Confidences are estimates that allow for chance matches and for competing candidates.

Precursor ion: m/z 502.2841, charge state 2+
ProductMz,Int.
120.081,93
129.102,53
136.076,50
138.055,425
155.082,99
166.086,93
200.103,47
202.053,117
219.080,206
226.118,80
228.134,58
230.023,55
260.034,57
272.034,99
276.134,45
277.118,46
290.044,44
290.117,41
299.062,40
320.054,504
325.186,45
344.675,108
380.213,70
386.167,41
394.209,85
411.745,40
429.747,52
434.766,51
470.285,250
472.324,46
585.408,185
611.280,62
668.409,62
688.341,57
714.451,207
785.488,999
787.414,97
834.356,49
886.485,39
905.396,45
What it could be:
* AM(ox)AELRVVV - near certain
PTMs: oxidation on M2; Chemical formula: C43H78N12O13S; Theoretical neutral mass: 1002.5532 Da; Mass error: +0.4 ppm; Share of listed intensity explained: 52%; Source protein: Ultra-long-chain fatty acid omega-hydroxylase (CYP4F22, Q6NT55); Organism: Homo sapiens; Measured neutral mass: 1002.554 Da; Stretches of unproven order: A1-M2
Marked peaks: 785.49 [y7], 470.29 [precursor-CH4SO++], 714.45 [y6], 219.08 [b2], 585.41 [y5], 344.68 [b6++], 155.08 [b2-CH4SO], 787.41 [b7], 394.21 [b7++], 226.12 [b3-CH4SO], 688.34 [b6], 472.32 [y4], 290.12 [b3], 886.49 [b8]

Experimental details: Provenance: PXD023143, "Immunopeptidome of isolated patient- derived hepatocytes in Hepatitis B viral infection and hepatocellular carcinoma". The sample derives from Homo sapiens. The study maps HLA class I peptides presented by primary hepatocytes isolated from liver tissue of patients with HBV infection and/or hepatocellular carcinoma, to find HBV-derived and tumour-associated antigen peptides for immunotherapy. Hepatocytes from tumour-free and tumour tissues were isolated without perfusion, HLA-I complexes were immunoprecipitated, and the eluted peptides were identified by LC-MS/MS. Sample details: extract: HLA-I bound peptides (immunoprecipitation). Keep in mind that nobody digested this sample with a protease before measuring it. Fragmentation was carried out by HCD, with Orbitrap Fusion Lumos as the instrument.